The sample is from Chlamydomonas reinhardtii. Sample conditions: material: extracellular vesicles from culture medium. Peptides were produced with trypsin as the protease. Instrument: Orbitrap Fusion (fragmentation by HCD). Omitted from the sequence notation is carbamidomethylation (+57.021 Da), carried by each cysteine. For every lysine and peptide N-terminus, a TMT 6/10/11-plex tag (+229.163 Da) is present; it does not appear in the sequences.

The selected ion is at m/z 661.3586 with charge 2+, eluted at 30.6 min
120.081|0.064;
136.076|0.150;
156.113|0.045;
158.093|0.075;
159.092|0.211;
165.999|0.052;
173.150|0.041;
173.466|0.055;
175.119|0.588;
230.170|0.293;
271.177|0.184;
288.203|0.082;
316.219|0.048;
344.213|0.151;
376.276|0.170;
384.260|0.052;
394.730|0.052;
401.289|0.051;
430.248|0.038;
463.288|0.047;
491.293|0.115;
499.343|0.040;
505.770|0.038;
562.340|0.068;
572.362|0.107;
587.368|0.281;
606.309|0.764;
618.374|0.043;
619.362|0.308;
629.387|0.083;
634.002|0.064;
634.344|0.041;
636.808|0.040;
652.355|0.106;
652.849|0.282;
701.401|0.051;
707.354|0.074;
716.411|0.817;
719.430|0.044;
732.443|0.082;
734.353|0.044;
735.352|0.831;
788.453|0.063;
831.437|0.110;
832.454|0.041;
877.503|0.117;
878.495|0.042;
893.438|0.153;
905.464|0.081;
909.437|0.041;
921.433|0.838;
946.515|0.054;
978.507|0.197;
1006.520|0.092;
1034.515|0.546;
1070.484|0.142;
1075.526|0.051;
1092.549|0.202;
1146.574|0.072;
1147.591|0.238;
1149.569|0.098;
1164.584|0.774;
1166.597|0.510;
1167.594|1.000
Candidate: NFDEWILR
Posterior probability: 99%
Chemical formula: C59[13C]4H93N14[15N]O16; Theoretical neutral mass: 1320.7029 Da; Matched intensity: 59%; Cleavages seen: 7 of 7; Neutral mass: 1320.703 Da; Order not shown by the fragments: none
Peak identities:
* 175.119 = y1
* 288.203 = y2
* 401.289 = y3
* 587.368 = y4
* 716.411 = y5
* 831.437 = y6
* 978.507 = y7
* 344.213 = b1
* 606.309 = b3
* 735.352 = b4
* 921.433 = b5
* 1034.515 = b6
* 1147.591 = b7
* 158.093 = y1-NH3
* 271.177 = y2-NH3
* 384.260 = y3-NH3
* 316.219 = a1
* 463.288 = a2
* 707.354 = a4
* 893.438 = a5
* 1006.520 = a6
* 652.355 = p-H2O++
* 652.849 = p-NH3++
* 120.081 = imm. F
* 159.092 = imm. W
* 230.170 = whole tag